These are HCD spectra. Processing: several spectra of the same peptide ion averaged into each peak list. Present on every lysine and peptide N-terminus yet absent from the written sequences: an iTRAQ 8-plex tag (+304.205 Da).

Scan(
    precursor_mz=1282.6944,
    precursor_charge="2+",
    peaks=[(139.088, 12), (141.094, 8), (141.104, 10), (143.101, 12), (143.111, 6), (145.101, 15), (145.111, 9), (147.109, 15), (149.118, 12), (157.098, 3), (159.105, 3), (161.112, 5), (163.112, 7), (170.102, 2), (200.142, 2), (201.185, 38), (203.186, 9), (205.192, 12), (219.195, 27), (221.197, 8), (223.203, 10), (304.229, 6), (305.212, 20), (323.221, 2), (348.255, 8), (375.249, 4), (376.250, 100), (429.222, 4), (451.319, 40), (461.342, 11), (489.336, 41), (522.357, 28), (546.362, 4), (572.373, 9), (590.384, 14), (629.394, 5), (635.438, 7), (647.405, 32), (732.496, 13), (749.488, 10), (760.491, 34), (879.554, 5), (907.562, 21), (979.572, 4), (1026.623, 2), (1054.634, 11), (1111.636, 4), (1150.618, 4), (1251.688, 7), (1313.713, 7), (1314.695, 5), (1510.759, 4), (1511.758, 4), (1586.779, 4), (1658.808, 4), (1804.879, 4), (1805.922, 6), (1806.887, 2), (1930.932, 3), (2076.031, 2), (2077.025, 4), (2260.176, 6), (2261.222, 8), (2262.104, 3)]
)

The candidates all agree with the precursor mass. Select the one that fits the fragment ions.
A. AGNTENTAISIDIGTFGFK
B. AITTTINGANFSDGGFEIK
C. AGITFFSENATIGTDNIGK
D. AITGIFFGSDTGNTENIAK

Best fit: D

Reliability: confident, 99%
Fragment annotation:
305.212  whole tag
348.255  a1
376.250  b1
451.319  y1
461.342  a2
489.336  b2
522.357  y2
572.373  b3-18
590.384  b3
629.394  b4-18
635.438  y3
647.405  b4
732.496  a5
749.488  y4
760.491  b5
879.554  a6
907.562  b6
979.572  y6
1026.623  a7
1054.634  b7
1111.636  b8
1150.618  y8
1251.688  y9
1313.713  b10
1314.695  b10 isotope
1510.759  y12
1511.758  y12 isotope
1804.879  y14
2076.031  y17
2077.025  y17 isotope